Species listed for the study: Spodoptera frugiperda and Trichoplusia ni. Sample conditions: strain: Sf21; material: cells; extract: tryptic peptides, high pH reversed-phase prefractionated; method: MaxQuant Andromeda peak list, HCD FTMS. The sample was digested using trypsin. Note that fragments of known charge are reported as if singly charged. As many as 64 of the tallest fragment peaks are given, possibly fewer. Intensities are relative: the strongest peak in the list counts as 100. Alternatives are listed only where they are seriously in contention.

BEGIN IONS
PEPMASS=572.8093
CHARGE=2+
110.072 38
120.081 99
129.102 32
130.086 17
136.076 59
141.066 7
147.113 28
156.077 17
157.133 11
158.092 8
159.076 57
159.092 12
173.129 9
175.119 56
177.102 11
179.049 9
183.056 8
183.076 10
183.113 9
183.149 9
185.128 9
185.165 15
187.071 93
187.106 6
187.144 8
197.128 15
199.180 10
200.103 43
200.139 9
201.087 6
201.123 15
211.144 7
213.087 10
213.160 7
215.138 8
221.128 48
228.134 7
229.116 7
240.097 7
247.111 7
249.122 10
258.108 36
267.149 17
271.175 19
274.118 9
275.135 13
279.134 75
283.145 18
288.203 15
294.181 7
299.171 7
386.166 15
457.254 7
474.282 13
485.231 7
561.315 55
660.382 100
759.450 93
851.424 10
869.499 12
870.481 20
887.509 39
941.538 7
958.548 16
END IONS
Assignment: DAAQVVSWIR (prob. 99%)
Chemical formula: C51H81N15O15
Theoretical neutral mass: 1143.6037 Da
Order not shown by the fragments: D1-A2
What each peak is: 175.119 y1 +R; 288.203 y2 +I; 474.282 y3 +W; 561.315 y4 +S; 660.382 y5 +V; 759.450 y6 +V; 887.509 y7 +Q; 958.548 y8 +A; 187.071 b2 +DA; 258.108 b3 +A; 386.166 b4 +Q; 485.231 b5 +V; 158.092 y1-NH3; 271.175 y2-NH3; 457.254 y3-NH3; 869.499 y7-H2O; 870.481 y7-NH3; 240.097 b3-H2O; 159.076 a2; 187.106 internal VS; 200.103 internal AQ; 200.139 internal QV-CO; 228.134 internal QV; 274.118 internal SW; 299.171 internal AQV; 159.092 Imm-W